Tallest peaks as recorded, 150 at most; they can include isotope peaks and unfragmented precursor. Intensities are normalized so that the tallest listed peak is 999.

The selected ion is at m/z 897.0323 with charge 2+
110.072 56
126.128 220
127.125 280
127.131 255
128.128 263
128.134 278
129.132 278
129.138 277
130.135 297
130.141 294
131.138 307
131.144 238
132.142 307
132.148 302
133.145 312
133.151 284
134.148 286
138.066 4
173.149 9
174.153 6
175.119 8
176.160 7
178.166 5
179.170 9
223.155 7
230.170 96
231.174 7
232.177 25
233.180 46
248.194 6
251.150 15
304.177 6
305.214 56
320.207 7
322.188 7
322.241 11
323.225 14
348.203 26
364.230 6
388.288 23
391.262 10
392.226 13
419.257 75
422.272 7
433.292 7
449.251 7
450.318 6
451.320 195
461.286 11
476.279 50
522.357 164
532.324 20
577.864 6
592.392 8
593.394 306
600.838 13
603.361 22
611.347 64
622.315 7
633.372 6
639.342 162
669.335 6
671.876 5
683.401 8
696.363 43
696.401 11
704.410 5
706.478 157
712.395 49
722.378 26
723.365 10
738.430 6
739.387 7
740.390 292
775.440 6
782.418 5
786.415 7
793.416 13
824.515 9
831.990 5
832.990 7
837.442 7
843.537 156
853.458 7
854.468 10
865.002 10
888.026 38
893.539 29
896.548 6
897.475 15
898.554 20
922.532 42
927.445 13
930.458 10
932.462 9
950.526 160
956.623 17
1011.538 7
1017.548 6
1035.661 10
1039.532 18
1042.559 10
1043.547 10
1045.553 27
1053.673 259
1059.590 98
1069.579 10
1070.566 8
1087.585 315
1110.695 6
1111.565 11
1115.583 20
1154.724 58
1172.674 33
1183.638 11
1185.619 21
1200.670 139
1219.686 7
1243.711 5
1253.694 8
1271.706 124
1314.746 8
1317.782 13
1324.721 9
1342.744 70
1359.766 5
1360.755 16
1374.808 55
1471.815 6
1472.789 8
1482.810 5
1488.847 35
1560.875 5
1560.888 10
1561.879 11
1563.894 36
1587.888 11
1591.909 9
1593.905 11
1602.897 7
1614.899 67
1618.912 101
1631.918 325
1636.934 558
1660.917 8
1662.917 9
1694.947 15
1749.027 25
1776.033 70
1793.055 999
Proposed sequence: (tmtpro)-NGYTPLHIAAK(tmtpro)
Conf.: 99%
Formula: C70[13C]14H135N17[15N]4O21 | Calculated mass: 1792.0492 Da | Bond coverage: 10 of 10 | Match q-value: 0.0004 | Neutral mass: 1792.050 Da | Residues whose order the peaks leave open: none
Annotation: 1793.055 precursor, 1087.585 b7, 133.145 reporter, 131.138 reporter, 132.142 reporter, 593.394 y3, 132.148 reporter, 130.135 reporter, 130.141 reporter, 740.390 b4, 134.148 reporter, 133.151 reporter, 127.125 reporter, 129.132 reporter, 128.134 reporter, 129.138 reporter, 128.128 reporter, 1053.673 y7, 127.131 reporter, 131.144 reporter, 126.128 reporter, 451.320 y1, 522.357 y2, 639.342 b3, 950.526 b6, 706.478 y4, 843.537 y5, 1200.670 b8, 1271.706 b9, 1059.590 a7, 419.257 b1, 1342.744 b10, 611.347 a3, 1154.724 y8, 305.214 intact tag, 110.072 H immonium, 1374.808 y10, 476.279 b2, 712.395 a4, 922.532 a6, 888.026 precursor-H2O++, 1172.674 a8, 722.378 b4-H2O, 348.203 int(PLH), 603.361 int(PLHIAA), 532.324 int(PLHIA), 956.623 y6, 251.150 int(LH), 600.838 b8++, 1317.782 y9, 1183.638 b8-NH3, 461.286 int(PLHI), 1069.579 b7-H2O, 391.262 a1, 723.365 b4-NH3, 1324.721 b10-H2O, 1253.694 b9-H2O, 1314.746 a10, 1070.566 b7-NH3, 622.315 b3-NH3, 837.442 b5, 422.272 y5++, 449.251 int(TPLH), 322.188 int(HIA), 223.155 int(LH-CO), 577.864 y8++, 1243.711 a9, 671.876 b10++

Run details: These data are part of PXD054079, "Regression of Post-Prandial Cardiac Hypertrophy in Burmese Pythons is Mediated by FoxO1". The sample was sourced from Python bivittatus. Recorded for this sample: material: heart ventricle tissue; mixed: pooled feeding timepoints (TMT multiplex). The protease used was trypsin. Mass spectrometer used: Q Exactive HF-X. The peak lists were processed by MaxQuant, which moves fragments of known charge to their 1+ m/z.